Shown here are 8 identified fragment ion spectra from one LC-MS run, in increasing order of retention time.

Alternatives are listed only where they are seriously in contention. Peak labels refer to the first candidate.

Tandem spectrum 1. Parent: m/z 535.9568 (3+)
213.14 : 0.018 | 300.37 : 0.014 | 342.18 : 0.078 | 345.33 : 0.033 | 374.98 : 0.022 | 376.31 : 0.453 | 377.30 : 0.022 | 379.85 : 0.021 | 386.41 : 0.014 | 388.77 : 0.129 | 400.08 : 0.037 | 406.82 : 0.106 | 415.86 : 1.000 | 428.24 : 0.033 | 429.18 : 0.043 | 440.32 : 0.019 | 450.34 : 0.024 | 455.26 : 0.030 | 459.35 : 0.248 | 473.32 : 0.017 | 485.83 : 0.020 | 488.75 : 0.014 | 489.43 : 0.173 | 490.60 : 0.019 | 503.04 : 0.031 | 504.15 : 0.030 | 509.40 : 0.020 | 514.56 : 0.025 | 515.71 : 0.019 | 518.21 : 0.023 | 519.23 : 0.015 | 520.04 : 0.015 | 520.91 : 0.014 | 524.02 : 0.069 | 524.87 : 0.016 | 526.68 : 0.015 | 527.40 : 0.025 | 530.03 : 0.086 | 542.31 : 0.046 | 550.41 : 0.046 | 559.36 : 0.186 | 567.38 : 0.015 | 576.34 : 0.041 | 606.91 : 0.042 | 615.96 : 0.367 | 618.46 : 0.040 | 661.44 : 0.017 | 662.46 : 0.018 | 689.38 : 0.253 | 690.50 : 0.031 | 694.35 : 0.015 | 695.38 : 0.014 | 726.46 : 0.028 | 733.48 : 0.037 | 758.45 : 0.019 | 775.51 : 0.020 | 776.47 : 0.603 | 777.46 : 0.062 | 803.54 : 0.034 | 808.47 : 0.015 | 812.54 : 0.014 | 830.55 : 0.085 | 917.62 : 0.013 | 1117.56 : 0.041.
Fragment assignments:
376.31 → y1+ +K(tmt)
489.43 → y2+ +L
618.46 → y3+ +E
733.48 → y4+ +D
830.55 → y5+ +P
415.86 → y5++
459.35 → y6++ +S
345.33 → b1+ +(tmt)-D
576.34 → b3+ +C(cam)A
689.38 → b4+ +L
776.47 → b5+ +S
388.77 → b5++
1117.56 → b8+ +PDE
559.36 → b8++
615.96 → b9++ +L
406.82 → y5-H2O++
450.34 → y6-H2O++
379.85 → b5-H2O++
428.24 → b6-H2O++
485.83 → b7-H2O++
550.41 → b8-H2O++
606.91 → b9-H2O++
530.03 → p-H2O+++
377.30 → y1+ 13C
490.60 → y2+ 13C
690.50 → b4+ 13C
777.46 → b5+ 13C
Putative peptide: (tmt)-DC(cam)ALSPDELK(tmt)
Confidence in the match: near certain, 99%
Molecular formula: C63[13C]8H118N14[15N]2O23S
Calculated mass: 1604.8486 Da
Explained intensity: 83%
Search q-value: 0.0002

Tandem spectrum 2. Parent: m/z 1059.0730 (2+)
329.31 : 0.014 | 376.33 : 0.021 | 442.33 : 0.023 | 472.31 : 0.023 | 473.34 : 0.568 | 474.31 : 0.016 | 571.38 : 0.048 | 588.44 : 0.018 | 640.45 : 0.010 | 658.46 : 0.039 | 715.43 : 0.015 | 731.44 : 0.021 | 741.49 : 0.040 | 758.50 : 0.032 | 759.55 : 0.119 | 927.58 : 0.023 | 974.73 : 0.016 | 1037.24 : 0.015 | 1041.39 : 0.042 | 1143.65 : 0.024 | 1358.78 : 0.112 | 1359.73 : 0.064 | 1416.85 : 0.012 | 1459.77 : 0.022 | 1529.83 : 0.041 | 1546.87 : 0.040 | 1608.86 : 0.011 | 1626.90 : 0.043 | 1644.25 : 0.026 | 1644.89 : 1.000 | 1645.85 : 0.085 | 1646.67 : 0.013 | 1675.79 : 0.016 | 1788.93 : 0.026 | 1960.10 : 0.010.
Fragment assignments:
376.33 → y1+ +K(tmt)
473.34 → y2+ +P
588.44 → y3+ +D
758.50 → y5+ +GL
1358.78 → y11+
1459.77 → y12+ +T
1546.87 → y13+ +S
1788.93 → y15+ +LE
329.31 → b1+ +(tmt)-V
442.33 → b2+ +L
658.46 → b4+ +ES
759.55 → b5+ +T
927.58 → b7+ +PA
1143.65 → b9+ +ES
1359.73 → b11+ +SE
1416.85 → b12+ +G
1644.89 → b14+ +LD
640.45 → b4-H2O+
1626.90 → b14-H2O+
731.44 → a5+
474.31 → y2+ 13C
1645.85 → b14+ 13C
Putative peptide: (tmt)-VLESTPAESSEGLDPK(tmt)
Confidence in the match: near certain, 99%
Molecular formula: C86[13C]8H155N19[15N]2O33
Calculated mass: 2116.1305 Da
Explained intensity: 88%
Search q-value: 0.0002

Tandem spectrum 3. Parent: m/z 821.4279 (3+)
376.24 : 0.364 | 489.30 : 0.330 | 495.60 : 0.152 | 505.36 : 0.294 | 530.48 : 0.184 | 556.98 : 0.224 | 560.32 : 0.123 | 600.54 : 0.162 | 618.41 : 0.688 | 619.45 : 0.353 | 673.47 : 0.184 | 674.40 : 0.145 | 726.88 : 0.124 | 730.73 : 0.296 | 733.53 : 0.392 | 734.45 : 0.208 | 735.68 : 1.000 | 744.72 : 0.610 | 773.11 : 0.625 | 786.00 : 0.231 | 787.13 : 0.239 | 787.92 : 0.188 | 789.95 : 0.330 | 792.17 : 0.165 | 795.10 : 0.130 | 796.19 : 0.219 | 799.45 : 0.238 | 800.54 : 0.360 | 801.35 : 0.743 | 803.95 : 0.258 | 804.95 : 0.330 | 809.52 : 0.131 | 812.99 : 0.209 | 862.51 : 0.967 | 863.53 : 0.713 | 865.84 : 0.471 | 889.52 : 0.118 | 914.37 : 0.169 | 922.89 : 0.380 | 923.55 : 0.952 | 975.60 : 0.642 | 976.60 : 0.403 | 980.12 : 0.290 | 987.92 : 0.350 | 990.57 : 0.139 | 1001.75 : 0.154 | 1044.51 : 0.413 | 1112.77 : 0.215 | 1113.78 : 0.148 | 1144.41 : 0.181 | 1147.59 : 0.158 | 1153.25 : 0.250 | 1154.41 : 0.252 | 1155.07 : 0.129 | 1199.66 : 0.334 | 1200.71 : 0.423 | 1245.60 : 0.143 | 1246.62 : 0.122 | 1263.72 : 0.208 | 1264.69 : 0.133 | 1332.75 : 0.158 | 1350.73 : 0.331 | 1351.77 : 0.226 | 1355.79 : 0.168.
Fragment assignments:
376.24 → y1+ +K(tmt)
505.36 → y2+ +E
618.41 → y3+ +L
733.53 → y4+ +D
862.51 → y5+ +E
975.60 → y6+ +I
1112.77 → y7+ +H
556.98 → y7++
1199.66 → y8+ +S
987.92 → y16++
489.30 → b3+ +(tmt)-GSD
560.32 → b4+ +A
673.47 → b5+ +L
889.52 → b7+ +SE
990.57 → b8+ +T
1263.72 → b11+ +SSV
1350.73 → b12+ +S
744.72 → b13++ +H
801.35 → b14++ +I
865.84 → b15++ +E
922.89 → b16++ +D
530.48 → b9-H2O++
792.17 → b14-H2O++
619.45 → y3+ 13C
734.45 → y4+ 13C
976.60 → y6+ 13C
1113.78 → y7+ 13C
1264.69 → b11+ 13C
1351.77 → b12+ 13C
Putative peptide: (tmt)-GSDALSETSSVSHIEDLEK(tmt)
Confidence in the match: near certain, 99%
Molecular formula: C98[13C]8H174N24[15N]2O40
Calculated mass: 2461.2590 Da
Explained intensity: 50%
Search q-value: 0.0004

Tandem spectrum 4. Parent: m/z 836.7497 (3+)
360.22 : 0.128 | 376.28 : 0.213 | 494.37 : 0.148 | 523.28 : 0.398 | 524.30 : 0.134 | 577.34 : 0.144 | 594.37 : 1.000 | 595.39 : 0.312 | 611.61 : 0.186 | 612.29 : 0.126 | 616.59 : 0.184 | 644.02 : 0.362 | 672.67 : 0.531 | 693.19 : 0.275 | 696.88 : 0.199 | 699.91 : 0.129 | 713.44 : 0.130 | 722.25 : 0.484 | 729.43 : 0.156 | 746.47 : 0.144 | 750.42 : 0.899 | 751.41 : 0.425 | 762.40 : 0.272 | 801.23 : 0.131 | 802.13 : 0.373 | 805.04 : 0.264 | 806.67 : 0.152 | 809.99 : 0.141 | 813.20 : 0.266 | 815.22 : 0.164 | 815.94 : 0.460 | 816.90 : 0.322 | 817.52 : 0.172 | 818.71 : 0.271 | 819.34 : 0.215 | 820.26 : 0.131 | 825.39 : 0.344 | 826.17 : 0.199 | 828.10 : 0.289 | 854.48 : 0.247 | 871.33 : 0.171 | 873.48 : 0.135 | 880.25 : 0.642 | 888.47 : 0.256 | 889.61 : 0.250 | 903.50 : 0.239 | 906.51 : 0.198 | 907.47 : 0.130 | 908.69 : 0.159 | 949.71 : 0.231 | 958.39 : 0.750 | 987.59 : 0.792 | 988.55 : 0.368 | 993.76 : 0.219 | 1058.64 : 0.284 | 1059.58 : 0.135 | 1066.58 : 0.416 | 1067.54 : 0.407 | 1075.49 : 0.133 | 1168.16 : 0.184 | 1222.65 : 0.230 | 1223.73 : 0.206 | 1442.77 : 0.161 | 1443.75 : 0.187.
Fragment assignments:
360.22 → y3+ +NAR
523.28 → y4+ +Y
594.37 → y5+ +A
750.42 → y7+ +GV
906.51 → y9+ +GV
1066.58 → y10+ +C(cam)
1222.65 → y12+ +GV
612.29 → y12++
746.47 → b5+
817.52 → b6+ +A
888.47 → b7+ +A
987.59 → b8+ +V
1058.64 → b9+ +A
644.02 → b11++ +NN
672.67 → b12++ +G
1442.77 → b13+ +V
722.25 → b13++
802.13 → b14++ +C(cam)
880.25 → b16++ +GV
908.69 → b17++ +G
958.39 → b18++ +V
993.76 → b19++ +A
577.34 → y5-NH3+
524.30 → y4+ 13C
595.39 → y5+ 13C
751.41 → y7+ 13C
907.47 → y9+ 13C
988.55 → b8+ 13C
1059.58 → b9+ 13C
1223.73 → y12+ 13C
Putative peptide: (tmt)-C(cam)AGEVAAVANNGVC(cam)GVGVAYNAR
Confidence in the match: near certain, 99%
Molecular formula: C101[13C]4H171N32[15N]O34S2
Calculated mass: 2507.2212 Da
Explained intensity: 59%
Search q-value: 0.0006

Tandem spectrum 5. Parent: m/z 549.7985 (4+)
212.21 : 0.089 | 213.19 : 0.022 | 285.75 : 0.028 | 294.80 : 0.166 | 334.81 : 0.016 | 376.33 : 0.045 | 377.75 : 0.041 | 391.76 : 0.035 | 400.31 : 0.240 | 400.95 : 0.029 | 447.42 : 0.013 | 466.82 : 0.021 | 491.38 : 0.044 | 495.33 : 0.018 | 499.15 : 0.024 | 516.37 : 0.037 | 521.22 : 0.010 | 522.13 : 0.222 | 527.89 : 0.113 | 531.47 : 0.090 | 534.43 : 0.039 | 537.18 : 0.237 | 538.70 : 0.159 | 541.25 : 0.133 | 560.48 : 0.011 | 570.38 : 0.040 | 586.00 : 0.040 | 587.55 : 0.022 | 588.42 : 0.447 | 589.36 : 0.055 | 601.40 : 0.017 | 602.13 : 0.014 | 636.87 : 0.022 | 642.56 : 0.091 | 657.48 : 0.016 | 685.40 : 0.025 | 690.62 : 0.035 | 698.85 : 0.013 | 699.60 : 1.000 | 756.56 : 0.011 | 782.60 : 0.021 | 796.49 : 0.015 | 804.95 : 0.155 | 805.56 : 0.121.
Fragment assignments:
376.33 → y1+ +K(tmt)
491.38 → y2+ +D
588.42 → y3+ +P
294.80 → y3++
400.31 → y5++ +PN
586.00 → b8++
642.56 → b9++ +L
699.60 → b10++ +N
804.95 → b12++ +PN
570.38 → y3-H2O+
685.40 → y4-NH3+
589.36 → y3+ 13C
Putative peptide: (tmt)-LMHLTSEELNPNPDK(tmt)
Confidence in the match: near certain, 99%
Molecular formula: C90[13C]8H160N22[15N]2O30S
Calculated mass: 2195.1662 Da
Explained intensity: 58%
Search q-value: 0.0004

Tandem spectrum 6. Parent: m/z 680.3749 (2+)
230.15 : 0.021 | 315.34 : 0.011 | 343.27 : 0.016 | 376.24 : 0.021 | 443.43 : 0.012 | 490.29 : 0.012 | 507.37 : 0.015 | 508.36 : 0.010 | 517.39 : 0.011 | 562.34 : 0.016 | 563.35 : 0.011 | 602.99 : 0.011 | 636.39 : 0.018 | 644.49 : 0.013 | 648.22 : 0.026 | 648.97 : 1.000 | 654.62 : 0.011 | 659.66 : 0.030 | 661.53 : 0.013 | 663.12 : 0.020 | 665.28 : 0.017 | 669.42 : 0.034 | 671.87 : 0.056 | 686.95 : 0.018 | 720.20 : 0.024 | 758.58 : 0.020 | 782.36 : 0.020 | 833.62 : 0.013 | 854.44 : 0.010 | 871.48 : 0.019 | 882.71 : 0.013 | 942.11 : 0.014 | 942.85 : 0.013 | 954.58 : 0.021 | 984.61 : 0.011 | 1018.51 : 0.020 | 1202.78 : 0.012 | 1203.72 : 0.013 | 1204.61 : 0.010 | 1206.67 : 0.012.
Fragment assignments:
376.24 → y1+ +K(tmt)
Putative peptide: (tmt)-IM(ox)FSEMK(tmt)
Confidence in the match: very likely, 90%
Molecular formula: C55[13C]8H104N10[15N]2O16S2
Calculated mass: 1358.7344 Da
Explained intensity: 1%
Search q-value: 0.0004

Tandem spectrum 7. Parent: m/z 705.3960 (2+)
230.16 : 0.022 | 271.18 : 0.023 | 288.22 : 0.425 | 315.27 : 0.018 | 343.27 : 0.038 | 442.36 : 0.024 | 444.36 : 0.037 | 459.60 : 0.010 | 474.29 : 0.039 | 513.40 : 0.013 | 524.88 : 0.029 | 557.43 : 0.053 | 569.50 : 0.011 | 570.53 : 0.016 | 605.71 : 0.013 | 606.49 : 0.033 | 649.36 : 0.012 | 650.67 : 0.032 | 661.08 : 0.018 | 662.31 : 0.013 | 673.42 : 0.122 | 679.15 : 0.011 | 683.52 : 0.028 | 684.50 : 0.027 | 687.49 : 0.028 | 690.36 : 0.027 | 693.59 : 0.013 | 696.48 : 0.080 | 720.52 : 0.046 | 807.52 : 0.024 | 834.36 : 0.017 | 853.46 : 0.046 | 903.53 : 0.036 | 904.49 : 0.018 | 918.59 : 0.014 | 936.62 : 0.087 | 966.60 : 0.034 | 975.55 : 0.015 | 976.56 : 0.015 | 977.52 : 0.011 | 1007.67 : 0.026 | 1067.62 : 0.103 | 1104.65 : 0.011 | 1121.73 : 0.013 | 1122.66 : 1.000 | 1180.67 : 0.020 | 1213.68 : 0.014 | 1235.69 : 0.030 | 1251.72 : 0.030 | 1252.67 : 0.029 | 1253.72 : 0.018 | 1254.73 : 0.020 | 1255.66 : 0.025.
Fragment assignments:
288.22 → y2+ +LR
474.29 → y4+ +AD
690.36 → y6+ +SE
853.46 → y7+ +Y
966.60 → y8+ +I
1067.62 → y9+ +T
343.27 → b1+ +(tmt)-L
444.36 → b2+ +T
557.43 → b3+ +I
720.52 → b4+ +Y
807.52 → b5+ +S
936.62 → b6+ +E
1007.67 → b7+ +A
1122.66 → b8+ +D
1235.69 → b9+ +L
271.18 → y2-NH3+
673.42 → y6-NH3+
918.59 → b6-H2O+
1104.65 → b8-H2O+
696.48 → p-H2O++
Putative peptide: (tmt)-LTIYSEADLR
Confidence in the match: near certain, 99%
Molecular formula: C60[13C]4H105N14[15N]O20
Calculated mass: 1408.7765 Da
Explained intensity: 78%
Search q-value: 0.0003

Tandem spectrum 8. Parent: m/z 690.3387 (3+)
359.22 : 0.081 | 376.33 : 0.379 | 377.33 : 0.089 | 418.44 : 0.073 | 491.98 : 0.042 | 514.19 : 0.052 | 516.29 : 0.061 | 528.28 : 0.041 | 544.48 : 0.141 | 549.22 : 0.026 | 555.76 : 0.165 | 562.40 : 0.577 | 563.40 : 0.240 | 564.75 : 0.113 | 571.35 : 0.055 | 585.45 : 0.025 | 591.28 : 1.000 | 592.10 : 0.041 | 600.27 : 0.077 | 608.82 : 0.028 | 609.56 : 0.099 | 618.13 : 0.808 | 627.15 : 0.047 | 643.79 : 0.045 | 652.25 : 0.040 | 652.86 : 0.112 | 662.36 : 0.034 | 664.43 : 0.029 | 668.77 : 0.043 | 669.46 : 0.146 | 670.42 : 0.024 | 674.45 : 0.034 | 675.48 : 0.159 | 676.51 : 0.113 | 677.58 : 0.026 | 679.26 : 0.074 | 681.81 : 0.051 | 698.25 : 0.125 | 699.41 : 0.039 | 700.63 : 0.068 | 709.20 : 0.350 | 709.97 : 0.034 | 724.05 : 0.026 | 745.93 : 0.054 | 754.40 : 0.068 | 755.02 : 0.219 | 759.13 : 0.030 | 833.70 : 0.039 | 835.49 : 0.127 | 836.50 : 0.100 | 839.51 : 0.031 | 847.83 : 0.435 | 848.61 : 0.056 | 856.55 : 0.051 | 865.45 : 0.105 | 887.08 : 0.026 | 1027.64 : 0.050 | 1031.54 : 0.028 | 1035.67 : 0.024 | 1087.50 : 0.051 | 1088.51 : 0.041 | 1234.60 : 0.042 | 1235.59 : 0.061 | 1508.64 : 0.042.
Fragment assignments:
376.33 → y1+ +K(tmt)
562.40 → y2+ +W
675.48 → y3+ +L
835.49 → y4+ +C(cam)
418.44 → y4++
491.98 → y5++ +F
359.22 → b1+ +(tmt)-E
585.45 → b3+ +PE
699.41 → b4+ +N
1087.50 → b7+ +C(cam)NN
544.48 → b7++
1234.60 → b8+ +F
618.13 → b8++
698.25 → b9++ +C(cam)
754.40 → b10++ +L
847.83 → b11++ +W
608.82 → b8-H2O++
377.33 → y1+ 13C
563.40 → y2+ 13C
1088.51 → b7+ 13C
Putative peptide: (tmt)-EPENC(cam)NNFC(cam)LWK(tmt)
Confidence in the match: near certain, 99%
Molecular formula: C85[13C]8H139N21[15N]2O26S2
Calculated mass: 2067.9912 Da
Explained intensity: 48%
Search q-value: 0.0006

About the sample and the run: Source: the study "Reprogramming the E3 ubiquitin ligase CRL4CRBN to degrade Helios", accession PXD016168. Species of origin: Homo sapiens. Urea lysis, reduction/alkylation, methanol/chloroform precipitation, LysC/trypsin digestion, TMT 11-plex labelling, high-pH reversed-phase fractionation into 24 pooled fractions; nanoLC 190 min gradient on Orbitrap Fusion Lumos. Sample conditions: run type: fraction series; strain: Jurkat; material: cells; health: T-cell acute lymphoblastic leukemia cell line; time: 4 hours; tmt channels: vehicle (DMSO) x3, ALV1 1 µM, ALV2 1 µM; fraction: 22. Digestion of the proteins employed trypsin. The spectra come from Orbitrap Fusion Lumos, and fragmentation was by CID. Fragment tolerance: 0.5 m/z.